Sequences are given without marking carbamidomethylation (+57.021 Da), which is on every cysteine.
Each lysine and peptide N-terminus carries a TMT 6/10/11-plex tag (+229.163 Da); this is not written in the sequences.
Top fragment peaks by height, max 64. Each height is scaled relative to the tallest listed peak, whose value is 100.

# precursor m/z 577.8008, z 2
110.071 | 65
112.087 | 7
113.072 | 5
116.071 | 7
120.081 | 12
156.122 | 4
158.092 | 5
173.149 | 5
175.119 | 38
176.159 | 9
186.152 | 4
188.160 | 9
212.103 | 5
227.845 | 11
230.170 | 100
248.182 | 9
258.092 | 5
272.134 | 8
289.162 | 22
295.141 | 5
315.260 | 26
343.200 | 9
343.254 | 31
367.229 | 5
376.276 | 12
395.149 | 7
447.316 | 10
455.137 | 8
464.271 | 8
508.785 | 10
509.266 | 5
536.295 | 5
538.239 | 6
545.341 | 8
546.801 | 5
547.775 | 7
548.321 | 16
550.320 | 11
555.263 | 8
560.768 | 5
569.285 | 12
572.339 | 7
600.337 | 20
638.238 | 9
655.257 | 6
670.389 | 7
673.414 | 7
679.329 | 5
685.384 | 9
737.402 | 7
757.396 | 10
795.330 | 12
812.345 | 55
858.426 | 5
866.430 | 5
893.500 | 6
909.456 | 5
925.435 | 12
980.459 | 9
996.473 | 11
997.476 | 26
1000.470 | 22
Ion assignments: imm H at 110.071 | imm R-17 at 112.087 | y1-17 at 158.092 | y1 at 175.119 | whole tag at 230.170 | internal-PC at 258.092 | y2-17 at 272.134 | y2 at 289.162 | a1 at 315.260 | b1 at 343.254 | internal-PCH at 395.149 | y4-17 at 538.239 | y4 at 555.263 | p-17^2 at 569.285 | a3 at 572.339 | b3 at 600.337 | internal-PCHEN at 638.238 | b4 at 737.402 | y6 at 812.345 | b5 at 866.430
Peptide candidates:
1. LPCHENR: fairly high
Modified residues: only the fixed ones
Calculated monoisotopic mass: 1153.5865 Da
Mass error: +0.5 ppm
Intensity explained: 55%
Measured neutral mass: 1153.587 Da

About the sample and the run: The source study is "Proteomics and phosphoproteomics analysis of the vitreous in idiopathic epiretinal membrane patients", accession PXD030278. Organism(s): Homo sapiens. The sample: material: vitreous humor. The digest was prepared with trypsin. Spectra were recorded on Orbitrap Exploris 480 using HCD fragmentation.